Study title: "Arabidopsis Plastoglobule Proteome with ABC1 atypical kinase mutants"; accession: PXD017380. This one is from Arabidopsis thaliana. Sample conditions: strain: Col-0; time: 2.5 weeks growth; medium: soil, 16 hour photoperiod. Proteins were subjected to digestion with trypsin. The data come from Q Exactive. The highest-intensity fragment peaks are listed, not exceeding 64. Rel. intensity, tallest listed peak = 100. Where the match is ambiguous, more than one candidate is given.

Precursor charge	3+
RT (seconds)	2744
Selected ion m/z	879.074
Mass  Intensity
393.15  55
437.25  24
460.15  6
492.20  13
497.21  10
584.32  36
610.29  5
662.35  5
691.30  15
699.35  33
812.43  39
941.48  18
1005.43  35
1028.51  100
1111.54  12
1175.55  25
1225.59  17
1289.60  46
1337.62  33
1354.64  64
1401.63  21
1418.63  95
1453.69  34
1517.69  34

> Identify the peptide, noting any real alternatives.
NDYVQAANELVENM[+15.9949]SELDFYVR (firm)

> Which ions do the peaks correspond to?
1028.51 = y8, 1418.63 = y11, 1354.64 = y11-CH4SO, 393.15 = b3, 1289.60 = y10, 812.43 = y6, 584.32 = y4, 1005.43 = b9, 1517.69 = y12, 699.35 = y5, 1175.55 = y9, 437.25 = y3, 1401.63 = y11-NH3, 941.48 = y7, 1225.59 = y10-CH4SO, 691.30 = b6, 492.20 = b4, 1111.54 = y9-CH4SO

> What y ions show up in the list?
y3, y4, y5, y6, y7, y8, y9, y10, y11 and y12.

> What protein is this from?
Photosynthetic NDH subunit of lumenal location 2, chloroplastic (PNSL2, Q9XI73), residues 143 to 164 (shared; other genes: 1).

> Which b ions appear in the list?
b3, b4, b6 and b9.

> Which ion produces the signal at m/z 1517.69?
Ion y12 is the peak at m/z 1517.69: the last 12 residues (VENMSELDFYVR), charge 1+.